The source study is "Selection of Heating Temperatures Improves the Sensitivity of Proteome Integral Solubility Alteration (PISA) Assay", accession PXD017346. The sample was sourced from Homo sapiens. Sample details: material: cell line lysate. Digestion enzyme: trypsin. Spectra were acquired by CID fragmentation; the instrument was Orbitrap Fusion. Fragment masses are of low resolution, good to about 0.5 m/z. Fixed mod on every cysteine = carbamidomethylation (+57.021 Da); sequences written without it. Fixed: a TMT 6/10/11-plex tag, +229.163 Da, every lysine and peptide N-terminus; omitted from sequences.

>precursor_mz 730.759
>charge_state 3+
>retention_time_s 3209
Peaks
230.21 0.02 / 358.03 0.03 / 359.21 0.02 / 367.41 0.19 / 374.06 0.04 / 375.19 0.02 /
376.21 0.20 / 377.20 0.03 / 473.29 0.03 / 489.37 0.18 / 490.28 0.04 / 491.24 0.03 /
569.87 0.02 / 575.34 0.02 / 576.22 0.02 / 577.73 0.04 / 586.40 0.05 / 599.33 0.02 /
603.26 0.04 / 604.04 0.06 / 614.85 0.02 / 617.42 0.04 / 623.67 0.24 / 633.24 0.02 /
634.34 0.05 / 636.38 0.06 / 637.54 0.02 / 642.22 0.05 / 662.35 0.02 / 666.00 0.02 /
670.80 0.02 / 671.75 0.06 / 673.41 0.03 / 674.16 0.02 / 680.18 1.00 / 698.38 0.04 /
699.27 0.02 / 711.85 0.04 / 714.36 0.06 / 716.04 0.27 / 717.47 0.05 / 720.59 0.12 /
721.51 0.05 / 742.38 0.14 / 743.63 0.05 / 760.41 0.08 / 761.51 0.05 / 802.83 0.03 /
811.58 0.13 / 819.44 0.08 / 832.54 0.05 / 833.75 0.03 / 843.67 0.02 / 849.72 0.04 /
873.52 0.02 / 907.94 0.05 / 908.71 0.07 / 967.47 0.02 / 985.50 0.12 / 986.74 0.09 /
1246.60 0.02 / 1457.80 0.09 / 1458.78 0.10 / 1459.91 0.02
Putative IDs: {"ELNSSPQPYLVPFLK": 0.99}
Formula: C98[13C]8H166N20[15N]2O27
Monoisotopic mass: 2189.2502 Da
Matched intensity: 66%
Bond coverage: 10 of 14
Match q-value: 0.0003
Source protein: Transcription initiation factor TFIID subunit 4 (TAF4, O00268)
Protein positions: 644-658
Species: Homo sapiens
Residues the ladder does not order: E1-N3, P6-Q7, P8-Y9
Peak assignments:
367.41: y(4)++
376.21: y(1)+
377.20: y(1)+ 13C
473.29: y(6)++
489.37: y(2)+
490.28: y(2)+ 13C
586.40: b(3)+
623.67: b(9)++
636.38: y(3)+
637.54: y(3)+ 13C
670.80: b(10)-H2O++
673.41: b(4)+
680.18: b(10)++
716.04: y(10)++
720.59: b(11)-H2O++
742.38: b(5)-H2O+
760.41: b(5)+
761.51: b(5)+ 13C
832.54: y(5)+
967.47: b(7)-H2O+
985.50: b(7)+
1457.80: b(11)+
1458.78: b(11)+ 13C